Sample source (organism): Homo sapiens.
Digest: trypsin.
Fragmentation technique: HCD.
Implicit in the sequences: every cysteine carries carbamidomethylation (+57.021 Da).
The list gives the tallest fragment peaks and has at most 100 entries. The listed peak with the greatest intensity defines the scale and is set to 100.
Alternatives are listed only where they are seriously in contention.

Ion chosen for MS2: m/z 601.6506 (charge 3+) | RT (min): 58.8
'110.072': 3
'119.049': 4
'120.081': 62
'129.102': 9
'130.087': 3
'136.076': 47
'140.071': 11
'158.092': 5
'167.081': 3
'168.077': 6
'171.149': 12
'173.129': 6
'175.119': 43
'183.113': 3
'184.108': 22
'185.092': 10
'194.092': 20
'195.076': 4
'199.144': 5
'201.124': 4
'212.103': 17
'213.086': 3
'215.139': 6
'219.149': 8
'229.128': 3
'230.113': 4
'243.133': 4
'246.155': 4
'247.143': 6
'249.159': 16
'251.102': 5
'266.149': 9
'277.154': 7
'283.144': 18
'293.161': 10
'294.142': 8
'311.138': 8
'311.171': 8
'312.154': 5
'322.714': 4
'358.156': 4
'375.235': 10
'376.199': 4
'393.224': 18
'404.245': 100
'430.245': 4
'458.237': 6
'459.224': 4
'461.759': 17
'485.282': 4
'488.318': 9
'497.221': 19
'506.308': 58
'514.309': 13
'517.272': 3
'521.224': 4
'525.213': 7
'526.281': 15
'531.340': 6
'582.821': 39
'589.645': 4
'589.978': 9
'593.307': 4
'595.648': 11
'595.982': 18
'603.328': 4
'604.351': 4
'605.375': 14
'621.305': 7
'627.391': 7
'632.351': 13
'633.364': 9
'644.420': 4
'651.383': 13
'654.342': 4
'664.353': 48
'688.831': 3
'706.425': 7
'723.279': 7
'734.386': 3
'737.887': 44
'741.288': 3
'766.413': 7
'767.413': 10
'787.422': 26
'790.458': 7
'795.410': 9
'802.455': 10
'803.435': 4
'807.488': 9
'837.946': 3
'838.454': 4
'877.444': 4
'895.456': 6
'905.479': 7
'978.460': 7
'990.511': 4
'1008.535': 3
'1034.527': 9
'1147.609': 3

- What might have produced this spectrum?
  #1 QTVFYLEDYLTVRR [99%]

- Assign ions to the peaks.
  - immonium F, 120.08
- immonium Y, 136.08
- y1-NH3+, 158.09
- int. TV-CO, 173.13
- y1+, 175.12
- int. TV-H2O, 183.11
- int. TV, 201.12
- b2-H2O+, 212.10
- b2-NH3+, 213.09
- int. LT, 215.14
- int. VF-CO, 219.15
- b2+, 230.11
- int. LE, 243.13
- int. VF, 247.14
- int. YL-CO, 249.16
- int. YL, 277.15
- int. FY-CO, 283.14
- int. FY, 311.14
- b3-H2O+, 311.17
- b3-NH3+, 312.15
- y5++, 322.71
- y6++, 404.25
- b4-H2O+, 458.24
- b4-NH3+, 459.22
- y7++, 461.76
- y4-NH3+, 514.31
- y8-H2O++, 517.27
- int. YLED, 521.22
- y8++, 526.28
- y4+, 531.34
- y9++, 582.82
- prec-H2O+++, 595.65
- prec-NH3+++, 595.98
- b5-H2O+, 621.31
- y5-NH3+, 627.39
- y5+, 644.42
- y10++, 664.35
- b6-H2O+, 734.39
- y11++, 737.89
- y12++, 787.42
- y6-NH3+, 790.46
- y6+, 807.49
- y13++, 837.95
- y13++ 13C, 838.45
- y7-NH3+, 905.48
- b8-H2O+, 978.46
- y8-NH3+, 1034.53
- y9-NH3+, 1147.61

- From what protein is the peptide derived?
  Protein arginine N-methyltransferase 8 (PRMT8, Q9NR22), residues 337 to 350.

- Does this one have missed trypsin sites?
  Yes, 1: after R13.

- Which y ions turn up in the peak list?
  y1, y4, y5, y6, y7, y8, y9, y10, y11, y12 and y13.

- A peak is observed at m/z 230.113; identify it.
  The ion b2+ accounts for m/z 230.113: the first 2 residues (QT), charge 1+.